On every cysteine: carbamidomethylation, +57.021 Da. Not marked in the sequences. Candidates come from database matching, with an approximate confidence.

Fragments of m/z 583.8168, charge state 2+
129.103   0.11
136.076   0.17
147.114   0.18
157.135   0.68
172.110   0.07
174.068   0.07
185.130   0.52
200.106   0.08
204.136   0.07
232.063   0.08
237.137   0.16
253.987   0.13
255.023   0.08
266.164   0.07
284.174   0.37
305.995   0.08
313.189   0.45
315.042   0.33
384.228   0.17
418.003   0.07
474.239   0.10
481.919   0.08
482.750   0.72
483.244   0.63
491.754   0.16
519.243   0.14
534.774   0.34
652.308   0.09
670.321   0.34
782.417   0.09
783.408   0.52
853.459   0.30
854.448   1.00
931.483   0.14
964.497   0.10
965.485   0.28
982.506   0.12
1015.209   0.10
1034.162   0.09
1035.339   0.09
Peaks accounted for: y7+ 854.448, y8-H2O++ 482.750, a2+ 157.135, y8-NH3++ 483.244, y6+ 783.408, b2+ 185.130, b3+ 313.189, y2+ 284.174, y5+ 670.321, y8-NH3+ 965.485, y1+ 147.114, b4+ 384.228, y8++ 491.754, y8+ 982.506, y1-H2O+ 129.103, y8-H2O+ 964.497, y5-H2O+ 652.308, internal QA 200.106, internal QA-CO 172.110, y2-H2O+ 266.164
Rank 1: ALQALQ[+0.9840]QEHK (prob. 70%); ALQALQQ[+0.9840]EHK (prob. 30%)
The site of the modification is ambiguous.
Protein's organism: Homo sapiens
Precursor neutral mass: 1165.619 Da

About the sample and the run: organism=Homo sapiens. enzyme=trypsin. The fragmentation method was HCD.